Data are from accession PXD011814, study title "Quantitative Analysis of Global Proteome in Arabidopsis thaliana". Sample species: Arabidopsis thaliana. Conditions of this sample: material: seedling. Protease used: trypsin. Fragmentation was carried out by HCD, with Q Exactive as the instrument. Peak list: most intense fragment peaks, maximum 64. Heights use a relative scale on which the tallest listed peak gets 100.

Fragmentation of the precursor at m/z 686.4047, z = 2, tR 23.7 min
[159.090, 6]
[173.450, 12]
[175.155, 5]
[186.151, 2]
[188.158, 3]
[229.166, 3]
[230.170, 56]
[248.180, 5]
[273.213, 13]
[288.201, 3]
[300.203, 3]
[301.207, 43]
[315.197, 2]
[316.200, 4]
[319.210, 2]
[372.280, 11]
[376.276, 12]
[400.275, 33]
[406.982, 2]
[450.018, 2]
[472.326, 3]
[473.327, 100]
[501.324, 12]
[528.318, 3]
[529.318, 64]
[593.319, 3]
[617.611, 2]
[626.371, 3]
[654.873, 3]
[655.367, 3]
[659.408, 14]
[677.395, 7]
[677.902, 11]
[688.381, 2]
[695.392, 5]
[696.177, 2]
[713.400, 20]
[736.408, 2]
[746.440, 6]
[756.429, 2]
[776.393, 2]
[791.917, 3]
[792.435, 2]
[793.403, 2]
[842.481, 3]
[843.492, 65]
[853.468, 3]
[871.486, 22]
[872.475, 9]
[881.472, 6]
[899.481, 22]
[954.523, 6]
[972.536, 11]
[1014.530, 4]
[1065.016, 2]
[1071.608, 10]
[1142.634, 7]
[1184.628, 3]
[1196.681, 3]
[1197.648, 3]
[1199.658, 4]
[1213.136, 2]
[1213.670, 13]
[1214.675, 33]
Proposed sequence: (+229.16)-AVEPSWPK(+229.16) (0.99)
PTMs: a TMT 6/10/11-plex tag on the N-terminus and a TMT 6/10/11-plex tag on K8
Molecular formula: C59[13C]8H104N12[15N]2O16
Calculated monoisotopic mass: 1370.7964 Da
Backbone bonds with an ion: 7 of 7
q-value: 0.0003
Measured neutral mass: 1370.795 Da
Order taken from the database: none
Fragment ions:
m/z 159.090: imm. W
m/z 230.170: tag ion
m/z 273.213: a1+
m/z 301.207: b1+
m/z 372.280: a2+
m/z 376.276: y1+
m/z 400.275: b2+
m/z 473.327: y2+
m/z 501.324: a3+
m/z 529.318: b3+
m/z 626.371: b4+
m/z 659.408: y3+
m/z 677.395: precursor-H2O++
m/z 677.902: precursor-H2O++ 13C
m/z 695.392: b5-H2O+
m/z 713.400: b5+
m/z 746.440: y4+
m/z 843.492: y5+
m/z 871.486: a6+
m/z 881.472: b6-H2O+
m/z 899.481: b6+
m/z 954.523: y6-H2O+
m/z 972.536: y6+
m/z 1071.608: y7+